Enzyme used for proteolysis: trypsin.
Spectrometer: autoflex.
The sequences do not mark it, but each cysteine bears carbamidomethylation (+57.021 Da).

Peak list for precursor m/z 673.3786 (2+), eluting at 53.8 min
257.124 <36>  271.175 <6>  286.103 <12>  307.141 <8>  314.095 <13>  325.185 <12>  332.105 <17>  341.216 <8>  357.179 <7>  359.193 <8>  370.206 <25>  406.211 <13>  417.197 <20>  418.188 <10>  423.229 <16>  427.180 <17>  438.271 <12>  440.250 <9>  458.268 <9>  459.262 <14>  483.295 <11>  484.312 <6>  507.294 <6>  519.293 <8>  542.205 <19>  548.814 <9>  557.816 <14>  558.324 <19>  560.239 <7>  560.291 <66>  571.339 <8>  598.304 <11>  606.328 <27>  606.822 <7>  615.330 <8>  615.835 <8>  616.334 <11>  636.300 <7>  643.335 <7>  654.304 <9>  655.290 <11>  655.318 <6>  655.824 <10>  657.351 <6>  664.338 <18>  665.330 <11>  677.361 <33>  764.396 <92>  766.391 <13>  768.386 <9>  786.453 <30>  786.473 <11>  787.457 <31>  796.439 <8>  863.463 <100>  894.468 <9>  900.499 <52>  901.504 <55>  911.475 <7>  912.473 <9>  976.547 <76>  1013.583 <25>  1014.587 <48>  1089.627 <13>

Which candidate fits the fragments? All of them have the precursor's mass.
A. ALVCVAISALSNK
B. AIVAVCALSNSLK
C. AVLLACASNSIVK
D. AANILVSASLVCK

AANILVSASLVCK (D).

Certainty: confident
Ions assigned:
257.124	b(3)
307.141	y(2)
341.216	int(NIL)
359.193	int(SASL)
370.206	b(4)
406.211	y(3)
423.229	y(8)-18^2
483.295	b(5)
519.293	y(4)
606.328	y(5)
677.361	y(6)
764.396	y(7)
863.463	y(8)
976.547	y(9)
1089.627	y(10)